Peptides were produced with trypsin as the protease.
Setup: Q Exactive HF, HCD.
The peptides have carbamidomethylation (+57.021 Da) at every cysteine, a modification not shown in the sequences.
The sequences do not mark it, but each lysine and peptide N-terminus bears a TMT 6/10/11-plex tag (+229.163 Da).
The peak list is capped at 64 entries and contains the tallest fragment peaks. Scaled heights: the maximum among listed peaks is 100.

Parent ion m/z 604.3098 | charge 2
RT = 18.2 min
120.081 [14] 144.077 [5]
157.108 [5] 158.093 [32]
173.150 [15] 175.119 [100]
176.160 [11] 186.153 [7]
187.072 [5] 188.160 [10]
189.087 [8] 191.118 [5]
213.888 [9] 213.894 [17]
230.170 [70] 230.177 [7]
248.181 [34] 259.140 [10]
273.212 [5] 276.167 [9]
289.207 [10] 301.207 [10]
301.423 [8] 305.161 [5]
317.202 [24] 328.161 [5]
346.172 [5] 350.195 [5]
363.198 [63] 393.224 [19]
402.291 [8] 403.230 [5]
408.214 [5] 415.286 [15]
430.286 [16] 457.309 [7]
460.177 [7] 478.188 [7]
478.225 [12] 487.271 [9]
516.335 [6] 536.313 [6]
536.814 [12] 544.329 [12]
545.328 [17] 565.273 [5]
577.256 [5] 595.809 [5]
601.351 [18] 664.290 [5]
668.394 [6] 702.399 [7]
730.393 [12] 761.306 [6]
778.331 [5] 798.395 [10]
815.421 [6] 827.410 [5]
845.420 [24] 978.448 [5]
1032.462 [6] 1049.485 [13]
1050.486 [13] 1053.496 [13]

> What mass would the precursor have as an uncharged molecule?
It comes to 1206.605 Da, via (m/z − 1.00728) × 2.

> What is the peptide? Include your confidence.
SLNGEDSTR
Est. probability: 99%
Other contenders: none in contention

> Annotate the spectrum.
[(157.108, "y1-H2O"), (158.093, "y1-NH3"), (175.119, "y1"), (187.072, "GE internal"), (189.087, "ST internal"), (230.170, "cleaved tag"), (259.140, "y2-NH3"), (276.167, "y2"), (289.207, "a1"), (317.202, "b1"), (346.172, "y3-NH3"), (363.198, "y3"), (402.291, "a2"), (430.286, "b2"), (478.225, "y4"), (516.335, "a3"), (544.329, "b3"), (601.351, "b4"), (664.290, "y6"), (702.399, "a5"), (730.393, "b5"), (761.306, "y7-NH3"), (778.331, "y7"), (827.410, "b6-H2O"), (845.420, "b6")]

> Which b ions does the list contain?
b1, b2, b3, b4, b5 and b6.

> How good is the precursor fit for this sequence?
Since the calculated m/z is 604.3094, the error works out to +0.6 ppm.

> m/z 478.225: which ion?
m/z: 478.225 | Ion: y4 | Description: the last 4 residues (DSTR), charge 1+

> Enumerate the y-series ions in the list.
y1, y2, y3, y4, y6 and y7.